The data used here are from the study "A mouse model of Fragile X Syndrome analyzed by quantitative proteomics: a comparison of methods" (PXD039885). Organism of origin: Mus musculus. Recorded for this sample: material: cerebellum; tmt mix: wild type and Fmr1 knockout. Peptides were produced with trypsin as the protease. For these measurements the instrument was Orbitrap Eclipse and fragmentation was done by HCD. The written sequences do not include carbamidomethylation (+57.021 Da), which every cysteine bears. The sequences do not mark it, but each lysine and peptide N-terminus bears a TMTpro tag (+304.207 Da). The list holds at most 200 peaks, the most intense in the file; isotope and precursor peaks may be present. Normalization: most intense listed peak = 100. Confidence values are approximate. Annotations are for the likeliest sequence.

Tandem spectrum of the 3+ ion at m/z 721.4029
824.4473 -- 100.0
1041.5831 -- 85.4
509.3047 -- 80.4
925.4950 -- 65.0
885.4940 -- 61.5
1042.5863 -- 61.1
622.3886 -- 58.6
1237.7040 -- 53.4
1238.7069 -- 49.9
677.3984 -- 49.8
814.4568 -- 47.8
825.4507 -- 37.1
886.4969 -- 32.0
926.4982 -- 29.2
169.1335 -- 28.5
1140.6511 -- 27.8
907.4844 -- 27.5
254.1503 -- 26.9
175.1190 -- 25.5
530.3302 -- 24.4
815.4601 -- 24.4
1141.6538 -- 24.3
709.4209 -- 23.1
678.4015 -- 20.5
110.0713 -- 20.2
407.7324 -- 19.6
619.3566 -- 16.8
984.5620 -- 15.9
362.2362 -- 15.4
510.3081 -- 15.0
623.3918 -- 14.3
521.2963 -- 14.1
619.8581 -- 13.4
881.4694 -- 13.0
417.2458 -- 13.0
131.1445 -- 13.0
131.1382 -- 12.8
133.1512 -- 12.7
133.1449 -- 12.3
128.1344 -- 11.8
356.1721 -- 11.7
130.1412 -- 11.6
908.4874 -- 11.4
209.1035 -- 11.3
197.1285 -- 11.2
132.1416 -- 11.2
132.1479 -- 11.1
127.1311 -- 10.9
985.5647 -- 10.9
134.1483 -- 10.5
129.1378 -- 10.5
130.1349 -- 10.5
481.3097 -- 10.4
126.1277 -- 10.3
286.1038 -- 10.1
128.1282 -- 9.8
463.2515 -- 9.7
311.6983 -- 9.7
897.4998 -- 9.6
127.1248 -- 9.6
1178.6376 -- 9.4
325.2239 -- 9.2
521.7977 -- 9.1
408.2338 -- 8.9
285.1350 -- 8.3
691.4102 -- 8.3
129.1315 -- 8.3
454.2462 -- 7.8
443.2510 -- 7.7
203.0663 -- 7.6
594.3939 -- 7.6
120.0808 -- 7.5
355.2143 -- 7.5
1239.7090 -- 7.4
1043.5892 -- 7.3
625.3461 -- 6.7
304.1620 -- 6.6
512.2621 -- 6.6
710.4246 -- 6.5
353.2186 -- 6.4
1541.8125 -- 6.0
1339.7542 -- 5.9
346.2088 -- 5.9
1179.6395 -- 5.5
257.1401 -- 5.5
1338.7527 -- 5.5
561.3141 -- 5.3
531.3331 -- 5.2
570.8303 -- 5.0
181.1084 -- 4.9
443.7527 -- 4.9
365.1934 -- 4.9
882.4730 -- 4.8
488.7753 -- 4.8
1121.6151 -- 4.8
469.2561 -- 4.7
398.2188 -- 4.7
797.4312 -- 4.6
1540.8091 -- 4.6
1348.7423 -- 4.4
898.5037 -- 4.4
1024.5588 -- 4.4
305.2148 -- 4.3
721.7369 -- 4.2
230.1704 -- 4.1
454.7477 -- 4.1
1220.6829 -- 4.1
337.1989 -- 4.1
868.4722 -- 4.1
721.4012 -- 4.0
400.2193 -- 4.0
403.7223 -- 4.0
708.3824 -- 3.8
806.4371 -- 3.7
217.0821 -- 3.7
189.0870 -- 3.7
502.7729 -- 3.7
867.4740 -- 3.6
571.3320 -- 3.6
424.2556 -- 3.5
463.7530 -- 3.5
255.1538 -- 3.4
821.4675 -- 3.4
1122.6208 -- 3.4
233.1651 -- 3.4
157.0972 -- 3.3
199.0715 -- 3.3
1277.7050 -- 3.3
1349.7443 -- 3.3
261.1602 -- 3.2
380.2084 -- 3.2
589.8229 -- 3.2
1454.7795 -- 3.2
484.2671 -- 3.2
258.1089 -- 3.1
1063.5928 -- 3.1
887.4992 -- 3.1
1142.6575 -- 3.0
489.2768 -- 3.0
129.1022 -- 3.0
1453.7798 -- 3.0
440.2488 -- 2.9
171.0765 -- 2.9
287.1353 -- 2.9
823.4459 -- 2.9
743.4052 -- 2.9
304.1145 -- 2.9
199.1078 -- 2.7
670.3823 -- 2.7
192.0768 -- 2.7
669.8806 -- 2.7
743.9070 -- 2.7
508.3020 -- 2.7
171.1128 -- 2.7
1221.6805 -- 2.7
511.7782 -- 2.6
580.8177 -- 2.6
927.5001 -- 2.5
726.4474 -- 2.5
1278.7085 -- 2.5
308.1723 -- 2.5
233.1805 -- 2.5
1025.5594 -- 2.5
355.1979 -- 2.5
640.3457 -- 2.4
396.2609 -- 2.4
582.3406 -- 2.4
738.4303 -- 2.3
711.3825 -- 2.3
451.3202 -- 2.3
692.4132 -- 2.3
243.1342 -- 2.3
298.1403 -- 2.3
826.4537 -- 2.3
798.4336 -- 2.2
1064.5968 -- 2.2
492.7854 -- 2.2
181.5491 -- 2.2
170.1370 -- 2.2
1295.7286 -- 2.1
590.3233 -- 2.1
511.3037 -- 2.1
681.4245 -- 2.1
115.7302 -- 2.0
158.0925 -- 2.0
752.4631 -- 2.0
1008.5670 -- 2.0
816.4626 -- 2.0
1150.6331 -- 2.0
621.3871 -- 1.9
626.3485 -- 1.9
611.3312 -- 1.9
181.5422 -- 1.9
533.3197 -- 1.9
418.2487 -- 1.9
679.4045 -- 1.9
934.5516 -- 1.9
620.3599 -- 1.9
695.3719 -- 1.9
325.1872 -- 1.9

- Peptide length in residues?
  Peptide length = 17 residues.

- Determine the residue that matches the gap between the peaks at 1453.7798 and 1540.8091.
  Observed difference: 87.0293. Matching residue: serine (S). Residue mass: 87.0320.

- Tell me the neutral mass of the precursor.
  2161.187 Da = 3 × (m/z − 1.00728).

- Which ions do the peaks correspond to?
  175.1190 y1, 304.1620 y2, 417.2458 y3, 530.3302 y4, 677.3984 y5, 814.4568 y6, 407.7324 y6++, 885.4940 y7, 443.2510 y7++, 984.5620 y8, 492.7854 y8++, 1041.5831 y9, 521.2963 y9++, 1140.6511 y10, 570.8303 y10++, 1237.7040 y11, 619.3566 y11++, 1338.7527 y12, 669.8806 y12++, 1453.7798 y13, 1540.8091 y14, 362.2362 b1, 509.3047 b2, 622.3886 b3, 709.4209 b4, 824.4473 b5, 925.4950 b6, 1121.6151 b8, 1178.6376 b9, 1277.7050 b10, 1348.7423 b11, 743.4052 b12++, 158.0925 y1-NH3, 287.1353 y2-NH3, 400.2193 y3-NH3, 797.4312 y6-NH3, 868.4722 y7-NH3, 484.2671 y8-NH3++, 1024.5588 y9-NH3, 1220.6829 y11-NH3, 691.4102 b4-H2O, 806.4371 b5-H2O, 907.4844 b6-H2O, 481.3097 a2, 594.3939 a3, 681.4245 a4, 897.4998 a6, 721.4012 precursor+++, 129.1022 VG-CO internal, 157.0972 VG internal, 169.1335 PV-CO internal, 171.1128 VA internal, 181.1084 AH-CO internal, 189.0870 DT-CO internal, 197.1285 PV internal, 199.0715 DT-H2O internal, 199.1078 TP internal, 203.0663 SD internal, 209.1035 AH internal, 217.0821 DT internal, 233.1651 FL-CO internal, 243.1342 LE internal, 254.1503 PVG internal, 257.1401 HF-CO internal, 261.1602 FL internal, 285.1350 HF internal, 286.1038 SDT-H2O internal, 304.1145 SDT internal, 308.1723 VAH internal, 353.2186 PVGV internal, 355.1979 TPVG internal, 356.1721 AHF internal, 365.1934 GVAH internal, 398.2188 HFI internal, 424.2556 PVGVA internal, 469.2561 AHFI internal, 511.3037 HFIL internal, 561.3141 PVGVAH internal, 110.0713 imm. H, 120.0808 imm. F, 305.2148 cleaved tag, 126.1277 reporter ion, 127.1248 reporter ion, 127.1311 reporter ion, 128.1282 reporter ion, 128.1344 reporter ion, 129.1315 reporter ion, 129.1378 reporter ion, 130.1349 reporter ion, 130.1412 reporter ion, 131.1382 reporter ion, 131.1445 reporter ion, 132.1416 reporter ion, 132.1479 reporter ion, 133.1449 reporter ion, 133.1512 reporter ion, 134.1483 reporter ion, 170.1370 PV-CO internal M+1, 255.1538 PVG internal M+1, 408.2338 y6++ M+1, 418.2487 y3 M+1, 443.7527 y7++ M+1, 510.3081 b2 M+1, 521.7977 y9++ M+1, 531.3331 y4 M+1, 571.3320 y10++ M+1, 619.8581 y11++ M+1, 620.3599 y11++ M+2, 623.3918 b3 M+1, 670.3823 y12++ M+1, 678.4015 y5 M+1, 679.4045 y5 M+2, 692.4132 b4-H2O M+1, 710.4246 b4 M+1, 721.7369 precursor+++ M+1, 743.9070 b12++ M+1, 798.4336 y6-NH3 M+1, 815.4601 y6 M+1, 816.4626 y6 M+2, 825.4507 b5 M+1, 826.4537 b5 M+2, 886.4969 y7 M+1, 887.4992 y7 M+2, 898.5037 a6 M+1, 908.4874 b6-H2O M+1, 926.4982 b6 M+1, 927.5001 b6 M+2, 985.5647 y8 M+1, 1025.5594 y9-NH3 M+1, 1042.5863 y9 M+1, 1043.5892 y9 M+2, 1122.6208 b8 M+1, 1141.6538 y10 M+1, 1142.6575 y10 M+2, 1179.6395 b9 M+1, 1221.6805 y11-NH3 M+1, 1238.7069 y11 M+1, 1239.7090 y11 M+2, 1278.7085 b10 M+1, 1339.7542 y12 M+1, 1349.7443 b11 M+1, 1454.7795 y13 M+1, 1541.8125 y14 M+1

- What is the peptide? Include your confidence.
  GFLSDTPVGVAHFILER (99%)

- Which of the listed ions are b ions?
  b1, b2, b3, b4, b5, b6, b8, b9, b10, b11 and b12.

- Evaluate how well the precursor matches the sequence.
  Calculation gives m/z 721.4025, hence an error of +0.6 ppm.

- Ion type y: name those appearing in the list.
  y1, y2, y3, y4, y5, y6, y7, y8, y9, y10, y11, y12, y13 and y14.